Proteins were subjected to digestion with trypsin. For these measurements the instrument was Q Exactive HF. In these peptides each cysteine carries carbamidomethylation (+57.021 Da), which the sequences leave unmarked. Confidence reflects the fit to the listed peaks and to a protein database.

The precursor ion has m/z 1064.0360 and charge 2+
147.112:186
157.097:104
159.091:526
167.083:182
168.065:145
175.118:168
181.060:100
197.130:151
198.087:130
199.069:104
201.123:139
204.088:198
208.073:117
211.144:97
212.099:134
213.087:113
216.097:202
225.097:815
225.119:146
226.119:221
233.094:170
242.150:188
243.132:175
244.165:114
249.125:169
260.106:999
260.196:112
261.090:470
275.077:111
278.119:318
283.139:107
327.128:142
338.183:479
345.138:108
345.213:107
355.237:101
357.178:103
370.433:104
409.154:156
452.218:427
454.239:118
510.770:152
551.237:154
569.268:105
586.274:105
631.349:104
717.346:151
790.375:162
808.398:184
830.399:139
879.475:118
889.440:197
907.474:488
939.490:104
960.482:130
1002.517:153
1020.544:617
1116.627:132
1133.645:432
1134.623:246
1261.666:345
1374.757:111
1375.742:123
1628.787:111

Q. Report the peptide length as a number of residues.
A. The peptide is 19 residues long.

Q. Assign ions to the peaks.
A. y2 278.119, y3 409.154, b2 225.097, b3 338.183, b4 452.218, b8 808.398, b9 907.474, b9^2 454.239, b10 1020.544, b10^2 510.770, b11 1133.645, b12 1261.666, b12^2 631.349, b13 1374.757, y2-H2O 260.106, y2-NH3 261.090, b8-H2O 790.375, b9-H2O 889.440, b10-H2O 1002.517, b11-NH3 1116.627, internal-NT-H2O 198.087, internal-TV 201.123, internal-NT 216.097, internal-TM 233.094, internal-LQ 242.150, internal-LE 243.132, internal-ENT-H2O 327.128, internal-ENT 345.138, internal-LEN 357.178

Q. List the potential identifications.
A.
1. SHINPTGTVLLQLENTMQM [0.99]

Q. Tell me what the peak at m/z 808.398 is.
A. m/z 808.398 is b8: the first 8 residues (SHINPTGT), charge 1+.

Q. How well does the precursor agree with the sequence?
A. Theory gives m/z 1064.0323; the error is then +3.5 ppm.

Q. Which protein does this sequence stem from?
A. Alpha-galactosidase A (GLA, P06280), residues 405 to 423.

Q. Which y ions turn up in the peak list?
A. y2 and y3.